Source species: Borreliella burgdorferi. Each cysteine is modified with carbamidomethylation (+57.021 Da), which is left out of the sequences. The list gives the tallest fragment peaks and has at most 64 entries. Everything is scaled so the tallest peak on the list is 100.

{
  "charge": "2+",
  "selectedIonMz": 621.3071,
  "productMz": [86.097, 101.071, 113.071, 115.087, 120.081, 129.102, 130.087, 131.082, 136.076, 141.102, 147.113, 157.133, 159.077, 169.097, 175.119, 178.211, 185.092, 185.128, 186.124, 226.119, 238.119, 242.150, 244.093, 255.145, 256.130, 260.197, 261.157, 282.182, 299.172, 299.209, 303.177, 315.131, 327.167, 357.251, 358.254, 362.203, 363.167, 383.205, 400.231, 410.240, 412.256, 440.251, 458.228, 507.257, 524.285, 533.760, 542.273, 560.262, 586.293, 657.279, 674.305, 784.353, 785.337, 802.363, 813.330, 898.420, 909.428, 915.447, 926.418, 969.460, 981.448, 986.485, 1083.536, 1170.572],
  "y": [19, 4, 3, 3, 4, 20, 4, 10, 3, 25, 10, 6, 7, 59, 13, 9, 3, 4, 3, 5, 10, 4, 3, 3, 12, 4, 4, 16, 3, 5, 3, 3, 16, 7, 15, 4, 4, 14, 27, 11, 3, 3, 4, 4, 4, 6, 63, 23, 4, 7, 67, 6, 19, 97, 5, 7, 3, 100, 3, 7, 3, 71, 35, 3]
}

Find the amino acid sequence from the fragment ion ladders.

Taking the precursor at m/z 621.3071 with its charge of 2+, we get a neutral mass of 1240.600 Da.

Series: y; read from: C-terminus; start: water plus a proton (19.018):
y1 175.119: +156.101 = R
y2 303.177: +128.058 = Q
y3 400.231: +97.054 = P
y4 560.262: +160.031 = C(+57.02)
y5 674.305: +114.043 = N
y6 802.363: +128.058 = Q
y7 915.447: +113.084 = L/I
y8 986.485: +71.038 = A
y9 1083.536: +97.051 = P
y10 1170.572: +87.036 = S
Difference between MH+ and the last y ion: 71.03 = A

b ladder, starting at 1.007 for a proton, read from the N-terminus:
b2 159.077: +158.070 = a gap that fits A + S, or G + T (order open)
b3 256.130: +97.053 = P
b4 327.167: +71.037 = A
b5 440.251: +113.084 = L/I

The peptide ASPALQNCPQR is the match, with a theoretical mass of 1240.598 Da. Note that the steps do not separate L from I.

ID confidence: near certain
Fragment annotation: 915.447: y7, 802.363: y6, 986.485: y8, 674.305: y5, 542.273: y9^2, 169.097: PA internal, 1083.536: y9, 400.231: y3, 141.102: PA-28 internal, 560.262: y4, 785.337: y6-17, 86.097: L/I immonium, 282.182: PAL internal, 327.167: b4, 383.205: y3-17, 175.119: y1, 256.130: b3, 410.240: PALQ internal, 238.119: b3-18, 131.082: a2, 898.420: y7-17, 159.077: b2, 969.460: y8-17, 657.279: y5-17, 533.760: y9-17^2, 157.133: AL-28 internal, 226.119: PQ internal, 524.285: PALQN internal, 185.128: AL internal, 101.071: Q immonium, 242.150: LQ internal, 458.228: y7^2, 1170.572: y10, 440.251: b5, 185.092: SP internal, 303.177: y2, 412.256: a5, 299.172: a4